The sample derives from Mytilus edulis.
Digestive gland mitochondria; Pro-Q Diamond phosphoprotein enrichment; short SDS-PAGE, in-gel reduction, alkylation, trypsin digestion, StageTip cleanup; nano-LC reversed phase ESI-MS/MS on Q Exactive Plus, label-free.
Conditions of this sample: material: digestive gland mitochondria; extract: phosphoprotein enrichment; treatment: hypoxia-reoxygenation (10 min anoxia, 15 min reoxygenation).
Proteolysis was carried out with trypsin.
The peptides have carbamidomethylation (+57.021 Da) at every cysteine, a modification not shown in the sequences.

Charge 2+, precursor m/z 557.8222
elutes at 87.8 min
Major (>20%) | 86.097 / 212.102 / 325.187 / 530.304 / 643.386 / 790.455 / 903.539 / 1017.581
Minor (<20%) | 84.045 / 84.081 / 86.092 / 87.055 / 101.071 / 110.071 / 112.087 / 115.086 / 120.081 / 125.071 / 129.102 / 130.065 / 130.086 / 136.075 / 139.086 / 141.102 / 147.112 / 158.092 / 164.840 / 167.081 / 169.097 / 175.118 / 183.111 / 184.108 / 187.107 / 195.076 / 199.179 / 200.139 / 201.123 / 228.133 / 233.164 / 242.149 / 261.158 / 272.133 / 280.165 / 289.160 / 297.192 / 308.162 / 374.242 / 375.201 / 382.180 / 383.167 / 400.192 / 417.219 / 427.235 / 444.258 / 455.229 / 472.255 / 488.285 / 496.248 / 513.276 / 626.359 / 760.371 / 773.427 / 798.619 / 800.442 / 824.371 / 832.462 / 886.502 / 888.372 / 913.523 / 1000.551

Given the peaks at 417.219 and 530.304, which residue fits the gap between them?
Observed difference: 113.085. Matching residue: leucine or isoleucine (L/I). Residue mass: 113.084.

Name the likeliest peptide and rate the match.
PNIFILQNR (0.99)

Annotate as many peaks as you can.
- 84.045: imm(Q-NH3)
- 86.097: imm(L/I)
- 87.055: imm(N)
- 101.071: imm(Q)
- 112.087: imm(R-NH3)
- 120.081: imm(F)
- 158.092: y1-NH3
- 175.118: y1
- 184.108: a2
- 195.076: b2-NH3
- 200.139: internal NI-CO
- 212.102: b2
- 228.133: internal NI
- 233.164: internal IF-CO
- 242.149: internal LQ
- 261.158: internal IF
- 272.133: y2-NH3
- 289.160: y2
- 297.192: a3
- 308.162: b3-NH3
- 325.187: b3
- 374.242: internal IFI
- 375.201: internal NIF
- 400.192: y3-NH3
- 417.219: y3
- 444.258: a4
- 455.229: b4-NH3
- 472.255: b4
- 488.285: internal NIFI
- 513.276: y4-NH3
- 530.304: y4
- 626.359: y5-NH3
- 643.386: y5
- 773.427: y6-NH3
- 790.455: y6
- 903.539: y7
- 1000.551: y8-NH3
- 1017.581: y8

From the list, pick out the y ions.
y1, y2, y3, y4, y5, y6, y7 and y8.

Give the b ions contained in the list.
b2, b3 and b4.

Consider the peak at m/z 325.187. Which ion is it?
m/z: 325.187 | Ion: b3 | Description: the first 3 residues (PNI), charge 1+

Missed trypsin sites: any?
Missed cleavages: none.